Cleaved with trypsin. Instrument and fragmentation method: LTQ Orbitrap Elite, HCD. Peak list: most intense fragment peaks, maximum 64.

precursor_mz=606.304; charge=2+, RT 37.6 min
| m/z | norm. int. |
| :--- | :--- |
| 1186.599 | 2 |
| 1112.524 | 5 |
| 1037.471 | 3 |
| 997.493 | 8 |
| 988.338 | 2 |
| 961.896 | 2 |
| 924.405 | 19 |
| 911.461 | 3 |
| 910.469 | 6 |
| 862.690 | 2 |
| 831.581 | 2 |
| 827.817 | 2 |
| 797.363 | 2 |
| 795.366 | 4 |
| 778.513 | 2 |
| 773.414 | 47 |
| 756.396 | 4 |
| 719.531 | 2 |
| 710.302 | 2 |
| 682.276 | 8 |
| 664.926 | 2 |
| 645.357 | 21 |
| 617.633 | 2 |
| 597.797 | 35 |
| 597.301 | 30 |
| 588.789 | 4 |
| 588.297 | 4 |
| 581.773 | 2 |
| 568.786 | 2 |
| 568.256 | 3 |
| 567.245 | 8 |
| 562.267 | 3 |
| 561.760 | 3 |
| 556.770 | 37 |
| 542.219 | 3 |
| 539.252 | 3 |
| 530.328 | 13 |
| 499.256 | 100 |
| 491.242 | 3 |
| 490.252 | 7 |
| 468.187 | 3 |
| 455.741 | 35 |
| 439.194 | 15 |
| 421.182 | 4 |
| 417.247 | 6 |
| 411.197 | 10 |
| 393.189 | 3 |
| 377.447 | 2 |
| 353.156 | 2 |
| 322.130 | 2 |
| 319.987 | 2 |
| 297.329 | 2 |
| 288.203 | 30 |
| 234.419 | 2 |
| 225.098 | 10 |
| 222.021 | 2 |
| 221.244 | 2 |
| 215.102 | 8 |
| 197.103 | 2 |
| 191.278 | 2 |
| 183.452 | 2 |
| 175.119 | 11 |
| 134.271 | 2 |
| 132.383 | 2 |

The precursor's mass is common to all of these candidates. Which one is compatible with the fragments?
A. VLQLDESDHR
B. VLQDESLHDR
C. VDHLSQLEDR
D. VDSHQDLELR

Candidate D, VDSHQDLELR. Matched fragment ions of the b and y series: 4 for A, 4 for B, 7 for C and 18 for D.

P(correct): 0.99
Peak annotations:
- y1, 175.12
- y2, 288.20
- y3, 417.25
- y4, 530.33
- y5, 645.36
- y6, 773.41
- y7, 910.47
- y7++, 455.74
- y8, 997.49
- y8++, 499.26
- y9, 1112.52
- y9++, 556.77
- b2, 215.10
- b4, 439.19
- b5, 567.25
- b6, 682.28
- b7, 795.37
- b8, 924.41
- y6-NH3, 756.40
- y8-H2O++, 490.25
- b4-H2O, 421.18
- a4, 411.20
- prec-H2O++, 597.30
- prec-NH3++, 597.80
- int(SH-CO), 197.10
- int(SH), 225.10
- int(SHQ), 353.16
- int(DSHQ), 468.19